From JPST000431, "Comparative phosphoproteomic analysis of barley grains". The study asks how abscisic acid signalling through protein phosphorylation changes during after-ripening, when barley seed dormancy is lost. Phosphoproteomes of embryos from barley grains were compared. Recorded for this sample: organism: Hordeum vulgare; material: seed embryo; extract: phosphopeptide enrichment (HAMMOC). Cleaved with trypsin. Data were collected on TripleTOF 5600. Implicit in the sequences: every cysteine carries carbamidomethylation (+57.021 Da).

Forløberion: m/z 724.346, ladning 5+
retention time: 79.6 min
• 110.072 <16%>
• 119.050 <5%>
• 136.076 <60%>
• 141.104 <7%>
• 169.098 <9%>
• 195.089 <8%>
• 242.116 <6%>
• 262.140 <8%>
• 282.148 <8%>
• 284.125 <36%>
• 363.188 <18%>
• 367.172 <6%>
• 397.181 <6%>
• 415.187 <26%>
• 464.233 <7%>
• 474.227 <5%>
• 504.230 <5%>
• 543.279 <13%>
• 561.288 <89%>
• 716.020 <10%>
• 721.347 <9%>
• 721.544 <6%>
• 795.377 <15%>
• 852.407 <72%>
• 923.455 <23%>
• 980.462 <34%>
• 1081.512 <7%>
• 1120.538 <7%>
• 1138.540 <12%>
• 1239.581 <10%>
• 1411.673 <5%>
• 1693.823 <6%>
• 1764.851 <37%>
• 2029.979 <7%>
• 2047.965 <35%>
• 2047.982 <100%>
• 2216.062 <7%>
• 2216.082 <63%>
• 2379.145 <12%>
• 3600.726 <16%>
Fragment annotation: 262.140 (y_2 +DK) | 363.188 (y_3 +T) | 464.233 (y_4 +T) | 561.288 (y_5 +P) | 795.377 (y_7 +AY) | 852.407 (y_8 +G) | 923.455 (y_9 +A) | 980.462 (y_10 +G) | 1081.512 (y_11 +T) | 1138.540 (y_12 +G) | 1239.581 (y_13 +T) | 195.089 (b_2 +HG) | 367.172 (b_4 +TA) | 504.230 (b_5 +H) | 1693.823 (b_17) | 1764.851 (b_18 +A) | 2047.965 (b_21 +PAD) | 2216.062 (b_23 +PA) | 2379.145 (b_24 +Y) | 543.279 (y_5-H2O) | 1120.538 (y_12-H2O) | 2029.979 (b_21-H2O) | 141.104 (internal PA-CO) | 169.098 (internal PA) | 284.125 (internal PAD) | 110.072 (H immonium) | 136.076 (Y immonium)
Suggested sequence: HGTAHTGPHGHHRPAAAAPADPAYTGTGAGAYPTTDK (secure, 99%)
Mods: none; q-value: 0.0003; Measured neutral mass: 3616.694 Da